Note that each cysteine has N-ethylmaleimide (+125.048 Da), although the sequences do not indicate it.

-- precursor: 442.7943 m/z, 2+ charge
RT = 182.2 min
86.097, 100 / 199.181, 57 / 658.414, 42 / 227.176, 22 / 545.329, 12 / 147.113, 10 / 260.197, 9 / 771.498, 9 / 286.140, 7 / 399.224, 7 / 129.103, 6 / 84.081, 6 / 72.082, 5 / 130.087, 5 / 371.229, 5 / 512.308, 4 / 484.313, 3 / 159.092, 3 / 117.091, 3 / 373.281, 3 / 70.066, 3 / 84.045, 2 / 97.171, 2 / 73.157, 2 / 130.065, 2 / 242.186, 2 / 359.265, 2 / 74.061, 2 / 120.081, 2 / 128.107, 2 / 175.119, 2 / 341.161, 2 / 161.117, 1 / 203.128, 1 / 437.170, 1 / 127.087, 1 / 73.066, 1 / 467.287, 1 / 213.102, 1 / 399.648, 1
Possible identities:
* LLLGDIIK (good, 85%)
* LLLGDLLK (speculative, 15%)
These differ only by I and L, which have the same mass.
Mods: none | Formula: C42H77N9O11 | Explained intensity: 86% | Measured neutral mass: 883.574 Da | Order not fixed by the main ion series: G4-D5
Explained peaks, assuming the first: 84.081 imm. K-17; 86.097 imm. L/I; 129.103 y1-18; 130.087 y1-17; 147.113 y1; 199.181 a2; 227.176 b2; 242.186 y2-18; 260.197 y2; 286.140 int(LGD); 373.281 y3; 399.224 int(LLGD); 484.313 a5; 512.308 b5; 545.329 y5; 658.414 y6; 771.498 y7

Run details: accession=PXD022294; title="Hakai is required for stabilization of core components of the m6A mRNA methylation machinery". Sample species: Drosophila melanogaster. Sample details: strain: S2R+; material: cells; genotype: control knockdown (lacZ dsRNA). Proteolysis: trypsin. Instrument used: Q Exactive Plus. Fragmentation used: HCD.